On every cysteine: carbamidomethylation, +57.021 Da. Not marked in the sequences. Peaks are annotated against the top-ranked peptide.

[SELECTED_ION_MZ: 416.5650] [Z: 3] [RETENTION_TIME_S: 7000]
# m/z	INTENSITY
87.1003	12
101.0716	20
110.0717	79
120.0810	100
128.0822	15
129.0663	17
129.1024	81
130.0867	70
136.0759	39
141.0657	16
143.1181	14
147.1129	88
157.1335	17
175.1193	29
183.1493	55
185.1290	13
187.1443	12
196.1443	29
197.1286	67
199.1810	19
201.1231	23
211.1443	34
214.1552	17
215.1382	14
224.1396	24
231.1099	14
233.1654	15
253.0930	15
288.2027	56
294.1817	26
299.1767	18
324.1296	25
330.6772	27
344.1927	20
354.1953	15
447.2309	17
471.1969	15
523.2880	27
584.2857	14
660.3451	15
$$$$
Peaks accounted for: {"147.1129": "y1 +K", "294.1817": "y2 +F", "354.1953": "y5++ +H(ox)FL", "447.2309": "y7++ +AD", "129.1024": "y1-H2O", "130.0867": "y1-NH3", "224.1396": "b2-H2O", "523.2880": "b5-H2O", "101.0716": "a1", "214.1552": "a2", "110.0717": "imm H", "120.0810": "imm F"}
Interpretation: QLIADH(ox)FLFK
Assignment confidence: 0.35
Neutral mass: 1246.673 Da

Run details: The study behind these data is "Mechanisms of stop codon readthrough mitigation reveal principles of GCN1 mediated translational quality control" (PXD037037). Species in the dataset: Caenorhabditis elegans and Homo sapiens. For digestion, trypsin was used. Spectra were recorded on Q Exactive HF using HCD fragmentation.